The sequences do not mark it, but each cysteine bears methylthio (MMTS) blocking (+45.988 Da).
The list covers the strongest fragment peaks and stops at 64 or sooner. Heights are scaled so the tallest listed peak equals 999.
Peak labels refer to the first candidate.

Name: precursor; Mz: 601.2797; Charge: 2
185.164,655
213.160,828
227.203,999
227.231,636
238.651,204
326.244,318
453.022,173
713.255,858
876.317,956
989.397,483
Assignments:
185.164 → a2
213.160 → b2
326.244 → b3
713.255 → y7
876.317 → y8
989.397 → y9
Sequence: LVIYGGMSGCR (strong, 90%)
Modified residues: only the fixed ones
Molecular formula: C50H84N14O14S3
Calculated mass: 1200.5454 Da
Explained intensity: 67%
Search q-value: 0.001
Protein: Host cell factor 1 (HCFC1, P51610)
Order taken from the database: L1-V2, G5-R11

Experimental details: Sample organism: Homo sapiens. Recorded for this sample: strain: HEK293T; material: whole-cell lysate; extract: none (whole-cell digest); pool: Control-PEROXO and HA-PEROXO cells combined, high pH fractionated. Protein cleavage by trypsin. Mass spectrometer used: Q Exactive HF-X.